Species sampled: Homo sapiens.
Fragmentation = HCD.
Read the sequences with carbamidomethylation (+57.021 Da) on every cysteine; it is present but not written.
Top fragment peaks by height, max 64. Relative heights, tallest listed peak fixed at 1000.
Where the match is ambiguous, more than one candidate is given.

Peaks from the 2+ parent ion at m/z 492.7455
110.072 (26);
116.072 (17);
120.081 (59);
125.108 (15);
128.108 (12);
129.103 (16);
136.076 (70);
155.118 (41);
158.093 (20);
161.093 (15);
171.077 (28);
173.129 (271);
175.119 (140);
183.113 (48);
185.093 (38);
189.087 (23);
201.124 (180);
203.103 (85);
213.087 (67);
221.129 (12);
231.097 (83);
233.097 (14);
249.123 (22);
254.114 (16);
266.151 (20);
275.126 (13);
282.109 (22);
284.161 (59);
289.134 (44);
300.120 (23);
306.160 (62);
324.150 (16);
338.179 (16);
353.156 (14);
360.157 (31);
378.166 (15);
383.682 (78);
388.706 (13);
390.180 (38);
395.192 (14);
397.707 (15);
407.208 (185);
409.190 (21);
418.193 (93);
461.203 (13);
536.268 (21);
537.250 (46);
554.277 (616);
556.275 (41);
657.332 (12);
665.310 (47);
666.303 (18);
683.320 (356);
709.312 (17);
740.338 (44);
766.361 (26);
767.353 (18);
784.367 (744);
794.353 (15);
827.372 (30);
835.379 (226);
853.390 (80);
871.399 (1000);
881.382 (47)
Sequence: ISTEFTMR
Probability correct: 99%
Calculated monoisotopic mass: 983.4746 Da
Explained intensity: 82%
Neutral mass: 983.476 Da
Order not fixed by the main ion series: none
Peaks accounted for: {"175.119": "y1", "306.160": "y2", "407.208": "y3", "554.277": "y4", "683.320": "y5", "784.367": "y6", "871.399": "y7", "201.124": "b2", "158.093": "y1-NH3", "289.134": "y2-NH3", "390.180": "y3-NH3", "536.268": "y4-H2O", "537.250": "y4-NH3", "665.310": "y5-H2O", "766.361": "y6-H2O", "383.682": "y6-H2O²⁺", "853.390": "y7-H2O", "183.113": "b2-H2O", "284.161": "b3-H2O", "173.129": "a2", "161.093": "int ST-CO", "171.077": "int ST-H2O", "189.087": "int ST", "203.103": "int TE-CO", "213.087": "int TE-H2O", "221.129": "int FT-CO", "231.097": "int TE", "233.097": "int TM", "249.123": "int FT", "360.157": "int TEF-H2O", "378.166": "int TEF", "120.081": "F immonium"}